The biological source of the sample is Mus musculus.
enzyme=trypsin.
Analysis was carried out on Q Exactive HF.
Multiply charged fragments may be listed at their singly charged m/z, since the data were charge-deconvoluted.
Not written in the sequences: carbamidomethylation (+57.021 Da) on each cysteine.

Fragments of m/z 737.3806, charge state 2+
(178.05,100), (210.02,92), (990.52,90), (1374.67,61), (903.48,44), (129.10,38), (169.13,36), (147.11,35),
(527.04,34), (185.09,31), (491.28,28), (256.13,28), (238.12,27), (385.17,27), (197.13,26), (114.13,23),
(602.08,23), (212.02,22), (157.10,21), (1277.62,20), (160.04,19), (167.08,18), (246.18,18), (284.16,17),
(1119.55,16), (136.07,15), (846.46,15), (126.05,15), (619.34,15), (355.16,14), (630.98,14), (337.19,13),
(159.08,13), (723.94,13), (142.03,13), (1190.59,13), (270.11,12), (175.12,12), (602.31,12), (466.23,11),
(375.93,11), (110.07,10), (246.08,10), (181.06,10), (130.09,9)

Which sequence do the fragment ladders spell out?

The precursor ion (m/z 737.3806, charge 2+) has a neutral mass of 1472.747 Da.

Start at 19.018 (water plus a proton) and follow the y series from the C-terminus:
y1 147.11: +128.09 = K
y2 246.18: +99.07 = V
y(n) 491.28: +245.10 = possibly M + N (order not shown)
y(n) 619.34: +128.06 = Q
y(n) 846.46: +227.12 = possibly A + R, or L/I + N, or Q + V (order not shown)
y(n) 903.48: +57.02 = G
y(n) 990.52: +87.04 = S
y(n) 1119.55: +129.03 = E
y(n) 1190.59: +71.04 = A
y(n) 1277.62: +87.03 = S
y(n) 1374.67: +97.05 = P
Subtracting the last y ion from MH+: 99.08 = V

b ions read from the N-terminal end; the starting point is a proton (1.007):
b2 197.13: +196.12 = possibly P + V (order not shown)
b3 284.16: +87.03 = S

So far the sequence reads VPSAESG[gap 227.12]Q[gap 245.10]VK, with masses in place of the unread parts.

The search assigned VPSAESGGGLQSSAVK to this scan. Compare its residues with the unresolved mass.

Gap 227.12 -> GGL (227.127)
Gap 245.10 -> SSA (245.101)
Its calculated mass is 1472.747 Da, and the precursor gives 1472.747.

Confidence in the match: firm, 99%
Interpreted peaks: {"990.52": "y11", "1374.67": "y15", "903.48": "y10", "129.10": "y1-18", "169.13": "a2", "147.11": "y1", "185.09": "internal PS", "491.28": "y5", "256.13": "internal PSA", "238.12": "internal PSA-18", "385.17": "internal PSAE", "197.13": "b2", "157.10": "internal PS-28", "1277.62": "y14", "167.08": "internal PS-18", "246.18": "y2", "284.16": "b3", "1119.55": "y12", "846.46": "y9", "619.34": "y6", "337.19": "b4-18", "159.08": "internal SA", "1190.59": "y13", "602.31": "y6-17", "466.23": "b5-18", "130.09": "y1-17"}